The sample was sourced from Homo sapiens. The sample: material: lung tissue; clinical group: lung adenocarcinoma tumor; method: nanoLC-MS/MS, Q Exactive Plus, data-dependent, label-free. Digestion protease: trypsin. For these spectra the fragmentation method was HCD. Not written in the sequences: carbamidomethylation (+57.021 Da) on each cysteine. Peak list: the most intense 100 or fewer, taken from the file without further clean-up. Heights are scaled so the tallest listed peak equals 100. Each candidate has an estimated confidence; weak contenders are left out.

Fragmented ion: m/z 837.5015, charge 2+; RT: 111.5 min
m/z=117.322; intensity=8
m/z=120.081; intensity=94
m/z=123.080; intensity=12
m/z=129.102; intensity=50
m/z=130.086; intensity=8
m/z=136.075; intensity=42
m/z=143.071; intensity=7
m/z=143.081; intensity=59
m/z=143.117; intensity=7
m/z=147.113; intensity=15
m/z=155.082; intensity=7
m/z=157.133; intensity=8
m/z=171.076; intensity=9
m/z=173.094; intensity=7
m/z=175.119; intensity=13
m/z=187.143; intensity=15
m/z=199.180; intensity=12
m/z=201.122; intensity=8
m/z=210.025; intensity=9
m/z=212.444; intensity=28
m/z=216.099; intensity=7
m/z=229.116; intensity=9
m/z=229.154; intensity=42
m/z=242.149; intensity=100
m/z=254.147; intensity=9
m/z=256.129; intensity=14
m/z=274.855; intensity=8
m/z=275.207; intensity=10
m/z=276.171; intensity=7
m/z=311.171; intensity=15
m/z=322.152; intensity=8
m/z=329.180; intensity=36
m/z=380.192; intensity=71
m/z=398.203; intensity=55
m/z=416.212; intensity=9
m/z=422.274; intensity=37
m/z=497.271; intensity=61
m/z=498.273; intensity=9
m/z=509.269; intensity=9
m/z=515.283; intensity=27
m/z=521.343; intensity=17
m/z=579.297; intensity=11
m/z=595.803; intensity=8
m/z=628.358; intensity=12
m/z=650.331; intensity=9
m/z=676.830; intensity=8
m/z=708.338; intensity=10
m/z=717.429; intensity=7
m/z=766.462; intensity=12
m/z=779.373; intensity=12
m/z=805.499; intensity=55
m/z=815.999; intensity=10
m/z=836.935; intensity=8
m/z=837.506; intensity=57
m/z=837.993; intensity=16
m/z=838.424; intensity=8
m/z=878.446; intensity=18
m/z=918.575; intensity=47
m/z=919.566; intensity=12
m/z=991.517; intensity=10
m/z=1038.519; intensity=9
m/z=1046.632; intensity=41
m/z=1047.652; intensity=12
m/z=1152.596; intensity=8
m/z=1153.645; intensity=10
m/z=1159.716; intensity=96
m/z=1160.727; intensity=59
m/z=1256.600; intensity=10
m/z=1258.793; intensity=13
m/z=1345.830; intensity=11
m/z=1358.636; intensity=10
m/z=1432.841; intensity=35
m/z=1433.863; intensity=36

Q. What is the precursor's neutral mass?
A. 1672.988 Da, found by subtracting 1.00728 from the m/z and multiplying the difference by 2.

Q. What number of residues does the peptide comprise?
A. Number of residues: 15.

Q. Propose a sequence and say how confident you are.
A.
* (carb)-VVSSVLQLGNIVFKK, 99%

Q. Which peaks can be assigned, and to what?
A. 120.081: imm(F) | 129.102: y_1-H2O | 130.086: y_1-NH3 | 143.081: b_1 | 147.113: y_1 | 242.149: b_2 | 275.207: y_2 | 276.171: int FK | 311.171: b_3-H2O | 329.180: b_3 | 398.203: b_4-H2O | 416.212: b_4 | 422.274: y_3 | 497.271: b_5-H2O | 498.273: b_5-H2O isotope | 515.283: b_5 | 521.343: y_4 | 628.358: b_6 | 766.462: y_14++ | 805.499: y_7 | 918.575: y_8 | 1046.632: y_9 | 1153.645: b_11 | 1159.716: y_10 | 1160.727: y_10 isotope | 1258.793: y_11 | 1345.830: y_12 | 1432.841: y_13